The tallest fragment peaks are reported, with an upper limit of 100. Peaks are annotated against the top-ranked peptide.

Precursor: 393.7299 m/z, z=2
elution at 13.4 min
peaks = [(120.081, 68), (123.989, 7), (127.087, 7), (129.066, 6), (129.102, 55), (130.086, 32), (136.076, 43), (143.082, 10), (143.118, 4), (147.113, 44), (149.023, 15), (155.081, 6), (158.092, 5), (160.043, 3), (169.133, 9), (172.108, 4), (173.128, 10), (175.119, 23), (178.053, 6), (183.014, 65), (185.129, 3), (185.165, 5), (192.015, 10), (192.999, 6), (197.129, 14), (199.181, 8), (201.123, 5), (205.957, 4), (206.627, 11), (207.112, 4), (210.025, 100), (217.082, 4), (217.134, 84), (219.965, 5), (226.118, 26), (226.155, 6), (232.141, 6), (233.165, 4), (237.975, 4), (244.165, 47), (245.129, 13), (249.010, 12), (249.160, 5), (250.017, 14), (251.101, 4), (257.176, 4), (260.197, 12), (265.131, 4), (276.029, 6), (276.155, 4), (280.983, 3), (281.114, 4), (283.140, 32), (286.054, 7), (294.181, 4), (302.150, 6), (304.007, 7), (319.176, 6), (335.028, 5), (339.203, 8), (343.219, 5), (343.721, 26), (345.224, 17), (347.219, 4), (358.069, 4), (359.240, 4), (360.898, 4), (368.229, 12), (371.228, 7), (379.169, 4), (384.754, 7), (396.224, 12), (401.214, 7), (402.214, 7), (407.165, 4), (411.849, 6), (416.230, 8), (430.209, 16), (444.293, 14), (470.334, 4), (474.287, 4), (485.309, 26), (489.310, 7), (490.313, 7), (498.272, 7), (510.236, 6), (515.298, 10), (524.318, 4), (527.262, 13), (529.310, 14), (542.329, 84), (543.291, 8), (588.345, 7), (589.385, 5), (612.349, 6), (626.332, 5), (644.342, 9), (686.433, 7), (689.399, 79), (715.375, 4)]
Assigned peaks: 147.113 -> y1 +K | 260.197 -> y2 +L | 430.209 -> b4 | 527.262 -> b5 +P | 129.102 -> y1-H2O | 130.086 -> y1-NH3 | 402.214 -> a4
Candidate peptides:
1. SVWGPLK, 35%
2. PFGPQIK, 20%
More than one sequence is compatible with the scan.

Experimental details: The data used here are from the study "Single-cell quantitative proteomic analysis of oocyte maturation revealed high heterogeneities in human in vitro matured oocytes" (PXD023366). Sample organism: Homo sapiens. Cleavage enzyme: trypsin. For these measurements the instrument was Q Exactive HF and fragmentation was done by HCD.